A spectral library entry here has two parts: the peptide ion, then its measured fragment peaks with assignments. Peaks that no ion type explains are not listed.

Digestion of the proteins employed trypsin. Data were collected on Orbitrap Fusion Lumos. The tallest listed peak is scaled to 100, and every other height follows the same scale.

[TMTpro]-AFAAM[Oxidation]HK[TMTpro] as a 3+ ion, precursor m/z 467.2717
* 110.07: 59 "imm(H)"
* 294.69: 56 "y2^2"
* 305.21: 19 "intact tag"
* 348.26: 8 "a1"
* 376.25: 24 "b1"
* 445.94: 15 "precursor-64^3"
* 451.32: 100 "y1"
* 495.32: 14 "a2"
* 523.32: 44 "b2"
* 588.38: 32 "y2"
* 594.36: 65 "b3"
* 637.40: 7 "a4"
* 665.39: 61 "b4"
* 671.42: 11 "y3-64"
* 742.45: 6 "y4-64"
* 748.43: 21 "b5-64"
* 812.43: 6 "b5"
Confidence: almost certain, 99%